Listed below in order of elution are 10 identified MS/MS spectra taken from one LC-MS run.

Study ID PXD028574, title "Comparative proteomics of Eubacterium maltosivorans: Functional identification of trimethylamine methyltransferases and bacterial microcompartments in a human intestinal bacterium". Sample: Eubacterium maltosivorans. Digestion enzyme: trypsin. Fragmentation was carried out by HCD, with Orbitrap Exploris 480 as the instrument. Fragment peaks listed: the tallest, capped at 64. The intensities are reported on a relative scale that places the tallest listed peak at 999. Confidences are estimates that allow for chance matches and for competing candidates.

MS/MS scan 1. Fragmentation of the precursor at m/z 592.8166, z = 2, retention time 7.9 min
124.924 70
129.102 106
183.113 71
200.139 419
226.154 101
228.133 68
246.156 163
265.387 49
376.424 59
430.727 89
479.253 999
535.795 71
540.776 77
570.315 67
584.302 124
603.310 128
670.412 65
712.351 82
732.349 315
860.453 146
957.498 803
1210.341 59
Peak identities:
246.156	y2+
603.310	y5+
732.349	y6+
860.453	y7+
430.727	y7++
957.498	y8+
479.253	y8++
535.795	y9++
228.133	b2+
200.139	a2+
584.302	precursor-NH3++
226.154	PK internal
712.351	PKEEVE internal
Putative peptide: NLPKEEVEAR
Probability: 99%

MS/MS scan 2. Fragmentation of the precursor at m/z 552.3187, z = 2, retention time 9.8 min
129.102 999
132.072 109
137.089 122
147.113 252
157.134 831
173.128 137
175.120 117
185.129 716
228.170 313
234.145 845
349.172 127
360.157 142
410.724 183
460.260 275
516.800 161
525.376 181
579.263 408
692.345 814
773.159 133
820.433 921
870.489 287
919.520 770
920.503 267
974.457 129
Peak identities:
147.113	y1+
234.145	y2+
349.172	y3+
579.263	y5+
692.345	y6+
820.433	y7+
410.724	y7++
919.520	y8+
460.260	y8++
516.800	y9++
185.129	b2+
525.376	b5+
870.489	b8+
129.102	y1-H2O+
157.134	a2+
228.170	VK internal
Putative peptide: AIVKLTEDSK
Probability: 99%

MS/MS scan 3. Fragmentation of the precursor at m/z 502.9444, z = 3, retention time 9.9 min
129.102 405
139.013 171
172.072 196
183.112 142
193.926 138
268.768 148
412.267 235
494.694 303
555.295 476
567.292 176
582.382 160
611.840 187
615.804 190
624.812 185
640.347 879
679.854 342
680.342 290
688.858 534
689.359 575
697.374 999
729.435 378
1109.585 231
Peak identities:
412.267	y3+
582.382	y5+
729.435	y6+
1109.585	y9+
555.295	y9++
611.840	y10++
640.347	y11++
697.374	y12++
129.102	y1-H2O+
688.858	y12-NH3++
172.072	NG internal
689.359	y12-NH3++ isotope
Putative peptide: INGLNEHFAVHKK
Probability: 99%

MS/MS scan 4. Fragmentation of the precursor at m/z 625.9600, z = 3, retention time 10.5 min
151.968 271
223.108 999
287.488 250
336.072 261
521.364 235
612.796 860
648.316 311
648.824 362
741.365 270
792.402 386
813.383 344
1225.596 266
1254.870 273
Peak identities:
741.365	y6+
612.796	y10++
648.316	y11++
813.383	y14++
223.108	a2+
Putative peptide: SYAQMAPEEKNDISHR
Probability: 90%

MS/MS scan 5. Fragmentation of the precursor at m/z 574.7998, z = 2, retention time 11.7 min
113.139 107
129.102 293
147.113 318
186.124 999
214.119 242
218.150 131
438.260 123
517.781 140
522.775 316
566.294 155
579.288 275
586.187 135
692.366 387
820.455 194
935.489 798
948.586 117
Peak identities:
147.113	y1+
218.150	y2+
579.288	y5+
692.366	y6+
820.455	y7+
935.489	y8+
517.781	y9++
214.119	b2+
129.102	y1-H2O+
186.124	a2+
566.294	precursor-NH3++
Putative peptide: NVDKLTEMAK
Probability: 99%

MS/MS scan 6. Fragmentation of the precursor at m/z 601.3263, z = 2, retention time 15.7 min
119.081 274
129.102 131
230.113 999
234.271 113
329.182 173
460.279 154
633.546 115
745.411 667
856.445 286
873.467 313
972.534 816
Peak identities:
460.279	y4+
745.411	y7+
873.467	y8+
972.534	y9+
230.113	b2+
329.182	b3+
129.102	y1-H2O+
856.445	y8-NH3+
Putative peptide: TQVQGVEELAK
Probability: 90%

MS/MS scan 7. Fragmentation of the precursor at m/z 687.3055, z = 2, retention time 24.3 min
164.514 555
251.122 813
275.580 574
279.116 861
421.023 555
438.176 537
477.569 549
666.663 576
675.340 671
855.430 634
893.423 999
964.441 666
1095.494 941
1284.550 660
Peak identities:
675.340	y7+
893.423	y9+
964.441	y10+
1095.494	y11+
279.116	b2+
251.122	a2+
Putative peptide: FMMASMGSAVGER
Probability: 90%

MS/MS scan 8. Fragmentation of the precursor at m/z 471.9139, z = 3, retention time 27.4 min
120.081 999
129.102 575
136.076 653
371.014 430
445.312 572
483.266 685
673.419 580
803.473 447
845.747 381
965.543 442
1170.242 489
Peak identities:
445.312	y4+
673.419	y6+
965.543	y8+
483.266	y8++
129.102	y1-H2O+
120.081	immonium F
136.076	immonium Y
Putative peptide: ETAFYEDILGKK
Probability: 90%

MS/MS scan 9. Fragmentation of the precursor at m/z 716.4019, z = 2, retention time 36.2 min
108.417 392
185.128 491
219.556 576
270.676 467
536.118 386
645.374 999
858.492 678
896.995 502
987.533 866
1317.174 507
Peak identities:
645.374	y5+
858.492	y7+
987.533	y8+
185.128	b2+
Putative peptide: LALFENVYPIPR
Probability: 90%

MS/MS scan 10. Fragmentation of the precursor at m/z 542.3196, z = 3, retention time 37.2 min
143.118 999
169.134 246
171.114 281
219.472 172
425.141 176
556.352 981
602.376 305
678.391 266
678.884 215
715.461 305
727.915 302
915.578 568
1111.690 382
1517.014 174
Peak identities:
602.376	y4+
715.461	y5+
915.578	y7+
1111.690	y9+
556.352	y9++
678.391	y11++
727.915	y12++
171.114	b2+
143.118	a2+
Putative peptide: GLVDEPVSILWLKR
Probability: 90%